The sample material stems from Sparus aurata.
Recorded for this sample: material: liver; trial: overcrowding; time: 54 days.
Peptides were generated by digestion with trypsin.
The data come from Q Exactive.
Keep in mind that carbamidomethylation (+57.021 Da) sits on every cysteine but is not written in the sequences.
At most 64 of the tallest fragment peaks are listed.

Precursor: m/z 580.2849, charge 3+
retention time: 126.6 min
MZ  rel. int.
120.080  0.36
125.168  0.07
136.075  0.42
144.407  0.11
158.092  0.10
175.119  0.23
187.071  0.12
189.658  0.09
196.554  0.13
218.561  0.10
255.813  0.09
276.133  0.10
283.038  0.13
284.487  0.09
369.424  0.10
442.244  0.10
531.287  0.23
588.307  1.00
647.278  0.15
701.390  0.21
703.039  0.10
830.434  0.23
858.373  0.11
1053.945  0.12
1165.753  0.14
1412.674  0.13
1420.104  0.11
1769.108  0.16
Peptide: DAFQNAYVELGGLGER
Match probability: 90%
Modifications: none | Precursor error: +0.4 ppm | Explained intensity: 63% | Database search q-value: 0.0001
Peak labels: 120.08 [imm F], 136.08 [imm Y], 158.09 [y1-17], 175.12 [y1], 187.07 [b2], 276.13 [internal FQ], 531.29 [y5], 588.31 [y6], 647.28 [b6], 701.39 [y7], 830.43 [y8]